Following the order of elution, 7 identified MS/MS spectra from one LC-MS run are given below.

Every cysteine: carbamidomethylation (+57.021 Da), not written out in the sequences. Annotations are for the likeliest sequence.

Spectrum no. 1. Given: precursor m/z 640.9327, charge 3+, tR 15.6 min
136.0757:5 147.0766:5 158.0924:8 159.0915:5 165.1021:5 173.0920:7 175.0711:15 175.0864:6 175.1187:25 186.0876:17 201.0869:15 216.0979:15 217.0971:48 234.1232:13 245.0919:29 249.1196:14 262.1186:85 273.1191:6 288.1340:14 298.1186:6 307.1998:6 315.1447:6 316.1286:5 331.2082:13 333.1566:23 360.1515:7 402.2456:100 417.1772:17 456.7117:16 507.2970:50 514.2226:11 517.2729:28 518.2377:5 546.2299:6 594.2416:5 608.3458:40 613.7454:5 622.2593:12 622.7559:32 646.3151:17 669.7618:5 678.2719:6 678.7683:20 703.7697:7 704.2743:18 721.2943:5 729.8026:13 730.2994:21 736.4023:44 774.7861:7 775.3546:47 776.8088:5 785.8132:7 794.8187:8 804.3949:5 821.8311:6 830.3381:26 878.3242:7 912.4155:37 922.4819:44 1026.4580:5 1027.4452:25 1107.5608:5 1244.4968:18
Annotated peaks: 175.1187 y1; 331.2082 y3; 402.2456 y4; 517.2729 y5; 646.3151 y6; 775.3546 y7; 912.4155 y8; 456.7117 y8^2; 1027.4452 y9; 514.2226 y9^2; 594.2416 y10^2; 1244.4968 y11; 622.7559 y11^2; 730.2994 y13^2; 794.8187 y14^2; 830.3381 y15^2; 262.1186 b2; 333.1566 b3; 158.0924 y1-17; 613.7454 y11-18^2; 678.2719 y12-17^2; 721.2943 y13-18^2; 785.8132 y14-18^2; 821.8311 y15-17^2; 245.0919 b2-17; 315.1447 b3-18; 316.1286 b3-17; 234.1232 a2; 173.0920 internal AE-28; 186.0876 internal NA; 201.0869 internal AE; 216.0979 internal SQ; 273.1191 internal SQG
Peptide call: FNAESQGCN(+0.98)HEEDAGVR
ID confidence: 99%
Molecular formula: C76H113N25O32S
Theoretical neutral mass: 1919.7704 Da
Matched intensity: 60%
Cleavages seen: 13 of 16

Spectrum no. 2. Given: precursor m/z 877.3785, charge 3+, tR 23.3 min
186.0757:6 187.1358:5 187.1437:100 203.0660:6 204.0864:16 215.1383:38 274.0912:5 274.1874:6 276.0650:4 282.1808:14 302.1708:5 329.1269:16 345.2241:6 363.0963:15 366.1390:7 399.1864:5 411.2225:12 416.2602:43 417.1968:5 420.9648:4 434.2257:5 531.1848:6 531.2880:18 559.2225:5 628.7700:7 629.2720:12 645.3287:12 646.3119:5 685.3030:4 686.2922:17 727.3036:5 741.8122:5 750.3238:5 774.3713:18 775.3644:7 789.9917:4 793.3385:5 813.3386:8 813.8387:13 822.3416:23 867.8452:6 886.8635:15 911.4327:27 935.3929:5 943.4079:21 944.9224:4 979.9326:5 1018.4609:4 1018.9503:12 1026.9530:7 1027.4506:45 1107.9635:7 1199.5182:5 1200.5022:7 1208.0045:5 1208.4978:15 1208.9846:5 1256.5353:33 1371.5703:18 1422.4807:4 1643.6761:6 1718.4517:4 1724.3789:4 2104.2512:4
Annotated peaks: 274.1874 y2; 345.2241 y3; 416.2602 y4; 531.2880 y5; 645.3287 y6; 774.3713 y7; 911.4327 y8; 1199.5182 y10; 1256.5353 y11; 628.7700 y11^2; 1371.5703 y12; 686.2922 y12^2; 750.3238 y13^2; 1643.6761 y15; 822.3416 y15^2; 886.8635 y16^2; 943.4079 y17^2; 1027.4506 y19^2; 1208.4978 y22^2; 215.1383 b2; 302.1708 b3; 417.1968 b4; 813.3386 y15-18^2; 813.8387 y15-17^2; 399.1864 b4-18; 559.2225 b5-18; 727.3036 b7-18; 187.1437 a2; 203.0660 internal SD; 276.0650 internal DC; 282.1808 internal PAL; 329.1269 internal CPA; 363.0963 internal SDC; 411.2225 internal PALE
Peptide call: TLSDCPALEGSQN(+0.98)GCQHENDAAVR
ID confidence: 99%
Molecular formula: C103H164N34O43S2
Theoretical neutral mass: 2629.1133 Da
Matched intensity: 76%
Cleavages seen: 18 of 23

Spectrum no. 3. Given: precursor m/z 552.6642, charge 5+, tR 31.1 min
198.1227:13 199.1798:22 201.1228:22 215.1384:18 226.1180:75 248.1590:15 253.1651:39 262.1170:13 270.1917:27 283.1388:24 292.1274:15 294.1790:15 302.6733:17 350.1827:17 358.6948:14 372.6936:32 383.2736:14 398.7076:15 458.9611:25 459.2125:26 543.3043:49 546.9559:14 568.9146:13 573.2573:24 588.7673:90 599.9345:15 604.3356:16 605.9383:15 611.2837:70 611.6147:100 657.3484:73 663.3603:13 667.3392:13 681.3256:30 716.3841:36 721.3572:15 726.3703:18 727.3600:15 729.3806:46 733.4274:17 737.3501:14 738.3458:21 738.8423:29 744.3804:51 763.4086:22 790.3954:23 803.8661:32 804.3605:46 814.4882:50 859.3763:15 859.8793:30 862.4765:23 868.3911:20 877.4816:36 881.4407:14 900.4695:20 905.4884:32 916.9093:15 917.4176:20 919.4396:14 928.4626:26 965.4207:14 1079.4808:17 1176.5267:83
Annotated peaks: 248.1590 y2; 604.3356 y5; 302.6733 y5^2; 790.3954 y7; 919.4396 y8; 1079.4808 y9; 1176.5267 y10; 588.7673 y10^2; 681.3256 y12^2; 738.3458 y13^2; 803.8661 y14^2; 611.2837 y16^3; 270.1917 b2; 383.2736 b3; 543.3043 b4; 657.3484 b5; 744.3804 b6; 372.6936 b6^2; 928.4626 b8; 859.3763 y15-17^2; 253.1651 b2-17; 726.3703 b6-18; 727.3600 b6-17; 716.3841 a6; 900.4695 a8; 198.1227 internal PQ-28; 226.1180 internal PQ; 611.6147 y16^3+i; 738.8423 y13^2+i; 804.3605 y14^2+i; 859.8793 y15-17^2+i
Peptide call: IRLCNSPSPQMNGKPCEGEARETK
ID confidence: 99%
Molecular formula: C111H187N37O39S3
Theoretical neutral mass: 2758.2949 Da
Matched intensity: 63%
Cleavages seen: 15 of 23

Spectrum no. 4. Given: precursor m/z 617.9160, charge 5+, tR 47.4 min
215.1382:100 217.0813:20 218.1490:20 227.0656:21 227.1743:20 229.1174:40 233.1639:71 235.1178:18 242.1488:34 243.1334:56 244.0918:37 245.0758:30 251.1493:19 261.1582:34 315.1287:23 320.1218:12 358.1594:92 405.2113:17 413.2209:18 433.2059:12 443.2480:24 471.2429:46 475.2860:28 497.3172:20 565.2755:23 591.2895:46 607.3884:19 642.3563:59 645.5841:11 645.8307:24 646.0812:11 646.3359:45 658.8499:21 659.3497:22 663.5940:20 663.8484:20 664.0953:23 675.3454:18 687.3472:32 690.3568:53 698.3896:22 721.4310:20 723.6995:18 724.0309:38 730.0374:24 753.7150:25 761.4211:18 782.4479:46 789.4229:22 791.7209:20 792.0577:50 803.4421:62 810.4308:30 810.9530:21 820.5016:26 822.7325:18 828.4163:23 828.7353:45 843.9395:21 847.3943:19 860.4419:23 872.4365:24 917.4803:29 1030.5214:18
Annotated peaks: 218.1490 y2; 475.2860 y5; 782.4479 y8; 658.8499 y12^2; 843.9395 y15^2; 791.7209 y21^3; 243.1334 b2; 358.1594 b3; 471.2429 b4; 215.1382 a2; 443.2480 a4; 242.1488 internal GLA; 315.1287 internal QDA; 659.3497 y12^2+i; 792.0577 y21^3+i
Peptide call: LEDLLQDAQDEKEQLNEYKGHLSGLAK selected as M+1
ID confidence: 90%
Molecular formula: C133H214N36O48
Theoretical neutral mass: 3083.5411 Da
Matched intensity: 31%
Cleavages seen: 9 of 26

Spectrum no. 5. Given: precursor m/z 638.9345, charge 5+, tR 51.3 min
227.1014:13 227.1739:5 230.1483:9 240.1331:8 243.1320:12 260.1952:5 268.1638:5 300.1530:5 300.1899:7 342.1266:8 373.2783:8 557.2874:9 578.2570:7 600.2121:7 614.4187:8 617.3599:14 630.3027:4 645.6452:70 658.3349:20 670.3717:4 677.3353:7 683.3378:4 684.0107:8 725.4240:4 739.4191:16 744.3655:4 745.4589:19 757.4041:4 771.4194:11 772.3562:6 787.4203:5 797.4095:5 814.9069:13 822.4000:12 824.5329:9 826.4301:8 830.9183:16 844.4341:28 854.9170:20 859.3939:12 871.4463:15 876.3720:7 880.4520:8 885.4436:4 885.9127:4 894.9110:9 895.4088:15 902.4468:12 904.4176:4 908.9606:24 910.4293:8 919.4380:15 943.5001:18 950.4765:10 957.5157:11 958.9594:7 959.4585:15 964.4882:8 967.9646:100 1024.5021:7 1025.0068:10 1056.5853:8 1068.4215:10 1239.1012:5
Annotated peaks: 822.4000 y7; 950.4765 y8; 797.4095 y13^2; 854.9170 y14^2; 919.4380 y15^2; 967.9646 y16^2; 645.6452 y16^3; 1024.5021 y17^2; 683.3378 y17^3; 902.4468 y23^3; 964.4882 y25^3; 300.1899 b3; 910.4293 y15-18^2; 958.9594 y16-18^2; 959.4585 y16-17^2; 300.1530 internal EGL; 342.1266 internal PED; 600.2121 internal PEDEE; 1025.0068 y17^2+i
Peptide call: SLVSVTKEGLELPEDEEEKKKMEESKAK
ID confidence: 90%
Molecular formula: C136H232N34O51S
Theoretical neutral mass: 3189.6326 Da
Matched intensity: 43%
Cleavages seen: 9 of 27

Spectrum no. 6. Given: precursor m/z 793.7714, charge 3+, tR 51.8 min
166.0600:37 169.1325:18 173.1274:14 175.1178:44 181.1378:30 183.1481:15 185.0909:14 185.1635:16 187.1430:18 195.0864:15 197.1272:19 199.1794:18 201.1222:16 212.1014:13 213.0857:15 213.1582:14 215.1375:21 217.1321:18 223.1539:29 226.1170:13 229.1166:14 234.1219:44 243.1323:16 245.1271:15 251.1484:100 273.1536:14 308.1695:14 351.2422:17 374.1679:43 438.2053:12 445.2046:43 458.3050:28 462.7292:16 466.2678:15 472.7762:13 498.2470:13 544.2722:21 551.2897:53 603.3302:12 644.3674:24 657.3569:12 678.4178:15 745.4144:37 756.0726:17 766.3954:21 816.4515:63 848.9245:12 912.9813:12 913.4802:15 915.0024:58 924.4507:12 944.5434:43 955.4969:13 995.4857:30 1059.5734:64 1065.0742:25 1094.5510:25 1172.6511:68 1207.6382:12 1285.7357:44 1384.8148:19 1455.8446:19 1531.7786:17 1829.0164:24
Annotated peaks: 175.1178 y1; 458.3050 y4; 644.3674 y6; 745.4144 y7; 816.4515 y8; 944.5434 y9; 472.7762 y9^2; 1059.5734 y10; 1172.6511 y11; 1285.7357 y12; 1384.8148 y13; 1455.8446 y14; 1829.0164 y17; 915.0024 y17^2; 1065.0742 y21^2; 756.0726 y22^3; 251.1484 b2; 308.1695 b3; 551.2897 b6; 924.4507 b9; 462.7292 b9^2; 995.4857 b10; 498.2470 b10^2; 1094.5510 b11; 1207.6382 b12; 223.1539 a2; 169.1325 internal VP-28; 185.1635 internal VI-28; 195.0864 internal HG; 197.1272 internal VP; 201.1222 internal LD-28; 213.1582 internal VI; 217.1321 internal PF-28; 229.1166 internal LD; 245.1271 internal PF; 374.1679 internal PFE; 445.2046 internal PFEA; 544.2722 internal PFEAV; 657.3569 internal PFEAVI
Peptide call: LHGSGVPFEAVILDKATGEGLIR
ID confidence: 99%
Molecular formula: C107H175N29O32
Theoretical neutral mass: 2378.2958 Da
Matched intensity: 72%
Cleavages seen: 15 of 22

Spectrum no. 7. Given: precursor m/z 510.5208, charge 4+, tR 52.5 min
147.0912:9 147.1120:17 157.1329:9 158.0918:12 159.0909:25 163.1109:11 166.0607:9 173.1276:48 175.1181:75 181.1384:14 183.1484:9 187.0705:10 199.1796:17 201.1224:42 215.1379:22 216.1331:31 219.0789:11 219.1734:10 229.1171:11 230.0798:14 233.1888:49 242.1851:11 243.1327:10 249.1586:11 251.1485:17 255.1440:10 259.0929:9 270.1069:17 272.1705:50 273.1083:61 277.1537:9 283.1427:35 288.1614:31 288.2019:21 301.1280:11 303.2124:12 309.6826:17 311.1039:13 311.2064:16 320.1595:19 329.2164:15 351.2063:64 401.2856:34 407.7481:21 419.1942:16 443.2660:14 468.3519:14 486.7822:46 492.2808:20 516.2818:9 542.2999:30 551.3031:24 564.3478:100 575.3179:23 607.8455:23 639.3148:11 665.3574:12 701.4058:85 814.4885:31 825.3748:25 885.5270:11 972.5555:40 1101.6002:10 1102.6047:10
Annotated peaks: 175.1181 y1; 288.2019 y2; 401.2856 y3; 564.3478 y4; 701.4058 y5; 351.2063 y5^2; 814.4885 y6; 407.7481 y6^2; 272.1705 y6^3; 885.5270 y7; 443.2660 y7^2; 972.5555 y8; 486.7822 y8^2; 1101.6002 y9; 551.3031 y9^2; 607.8455 y10^2; 665.3574 y11^2; 216.1331 b2; 329.2164 b3; 492.2808 b4; 639.3148 b5; 320.1595 b5^2; 825.3748 b7; 158.0918 y1-17; 542.2999 y9-18^2; 311.2064 b3-18; 575.3179 b5-64; 187.0705 internal AD; 201.1224 internal DL-28; 215.1379 internal LE-28; 219.0789 internal M(+15.99)A; 229.1171 internal DL; 242.1851 internal KI; 243.1327 internal LE; 249.1586 internal IY-28; 251.1485 internal LH; 277.1537 internal IY; 301.1280 internal HY; 311.1039 internal YM(+15.99); 1102.6047 y9+i
Peptide call: SKIYM(+15.99)ADLESALHYILR
ID confidence: 99%
Molecular formula: C92H147N23O27S
Theoretical neutral mass: 2038.0557 Da
Matched intensity: 69%
Cleavages seen: 15 of 16

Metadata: The sample derives from Homo sapiens. Protease for the digest: trypsin. Fragmentation used: HCD.